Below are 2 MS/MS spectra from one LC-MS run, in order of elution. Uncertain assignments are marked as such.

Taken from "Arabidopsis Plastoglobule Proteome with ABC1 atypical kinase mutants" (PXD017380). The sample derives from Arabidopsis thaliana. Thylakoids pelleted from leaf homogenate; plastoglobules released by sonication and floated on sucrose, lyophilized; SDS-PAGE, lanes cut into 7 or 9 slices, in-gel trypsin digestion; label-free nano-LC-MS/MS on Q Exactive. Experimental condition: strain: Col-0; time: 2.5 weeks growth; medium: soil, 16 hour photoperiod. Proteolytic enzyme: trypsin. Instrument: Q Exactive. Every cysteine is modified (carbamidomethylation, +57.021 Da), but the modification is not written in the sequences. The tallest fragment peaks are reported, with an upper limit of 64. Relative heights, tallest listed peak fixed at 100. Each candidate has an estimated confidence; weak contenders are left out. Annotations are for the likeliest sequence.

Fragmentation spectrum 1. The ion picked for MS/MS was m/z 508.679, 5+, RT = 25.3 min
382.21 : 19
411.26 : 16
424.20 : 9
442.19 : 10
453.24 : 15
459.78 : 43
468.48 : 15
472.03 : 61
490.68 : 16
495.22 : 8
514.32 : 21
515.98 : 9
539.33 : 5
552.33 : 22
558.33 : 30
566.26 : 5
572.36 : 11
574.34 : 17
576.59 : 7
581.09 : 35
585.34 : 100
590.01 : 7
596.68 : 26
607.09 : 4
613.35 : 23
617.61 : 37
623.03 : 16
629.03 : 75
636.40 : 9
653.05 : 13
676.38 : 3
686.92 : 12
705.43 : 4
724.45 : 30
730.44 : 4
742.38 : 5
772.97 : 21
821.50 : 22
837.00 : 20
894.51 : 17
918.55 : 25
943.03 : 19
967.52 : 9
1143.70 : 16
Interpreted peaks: none
Shortlist: no confident match
Precursor neutral mass: 2538.359 Da

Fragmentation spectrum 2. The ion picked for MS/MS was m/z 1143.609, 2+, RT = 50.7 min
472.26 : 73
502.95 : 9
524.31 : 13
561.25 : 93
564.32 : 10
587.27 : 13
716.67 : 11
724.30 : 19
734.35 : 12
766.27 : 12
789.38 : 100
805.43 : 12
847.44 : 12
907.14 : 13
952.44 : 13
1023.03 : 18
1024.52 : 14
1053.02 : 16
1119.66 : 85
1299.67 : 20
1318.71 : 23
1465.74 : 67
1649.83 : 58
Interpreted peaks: y4 472.26 | b5 524.31 | y5 587.27 | y6 734.35 | b8-17 805.43 | y7 847.44 | y11-18 1299.67 | y14 1649.83
Shortlist: {"ELPLALNAFEEVLLFDPNNK": "90%"}
Calculated mass: 2285.1943 Da
Bonds covered: 6 of 19
Precursor neutral mass: 2285.203 Da
Order not fixed by the main ion series: E1-A5, N7-L13, P17-K20